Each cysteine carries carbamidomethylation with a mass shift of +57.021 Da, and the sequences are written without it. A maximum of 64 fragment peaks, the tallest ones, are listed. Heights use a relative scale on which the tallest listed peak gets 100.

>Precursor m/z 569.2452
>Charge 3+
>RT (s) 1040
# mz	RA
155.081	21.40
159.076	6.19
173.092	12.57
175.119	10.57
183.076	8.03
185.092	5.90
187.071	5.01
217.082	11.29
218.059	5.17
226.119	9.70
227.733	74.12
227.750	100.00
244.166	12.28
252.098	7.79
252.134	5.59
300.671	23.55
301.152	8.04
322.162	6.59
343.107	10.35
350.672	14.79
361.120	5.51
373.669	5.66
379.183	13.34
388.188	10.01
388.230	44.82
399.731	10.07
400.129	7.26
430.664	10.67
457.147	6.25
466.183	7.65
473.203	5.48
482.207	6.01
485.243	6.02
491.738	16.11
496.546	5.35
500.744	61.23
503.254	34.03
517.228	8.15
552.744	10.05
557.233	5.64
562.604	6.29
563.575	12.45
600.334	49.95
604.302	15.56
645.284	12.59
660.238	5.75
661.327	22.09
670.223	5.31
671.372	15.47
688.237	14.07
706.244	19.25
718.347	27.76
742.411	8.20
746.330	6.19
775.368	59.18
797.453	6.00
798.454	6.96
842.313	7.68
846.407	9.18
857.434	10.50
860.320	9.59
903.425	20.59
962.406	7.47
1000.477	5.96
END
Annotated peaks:
* 155.081 = int. PG
* 159.076 = int. GT
* 173.092 = a2
* 175.119 = y1
* 183.076 = b2-H2O
* 185.092 = int. SP
* 217.082 = int. TN[Deamidated]
* 218.059 = int. CG
* 226.119 = int. PGA
* 252.134 = y5^2
* 322.162 = y7-H2O^2
* 343.107 = b3-H2O
* 350.672 = y8-H2O^2
* 361.120 = b3
* 379.183 = y9-H2O^2
* 388.188 = y9^2
* 388.230 = y4
* 400.129 = b4-H2O
* 457.147 = b5-H2O
* 491.738 = y12-H2O^2
* 500.744 = y12^2
* 503.254 = y5
* 563.575 = precursor-NH3^3
* 604.302 = y6
* 661.327 = y7
* 688.237 = b8-H2O
* 706.244 = b8
* 718.347 = y8
* 775.368 = y9
* 842.313 = b10-H2O
* 846.407 = y10
* 860.320 = b10
* 903.425 = y11
* 1000.477 = y12
Proposed peptide: EACGGSGSPGAGGGTN[Deamidated]GGVR 99%
Molecular formula: C64H104N24O29S | Theoretical neutral mass: 1704.7122 Da | Precursor mass error: +0.9 ppm | Share of listed intensity explained: 55% | Backbone bonds with an ion: 11 of 19 | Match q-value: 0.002 | Measured neutral mass: 1704.714 Da

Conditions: The protease used was trypsin. Note that fragmentation was by HCD.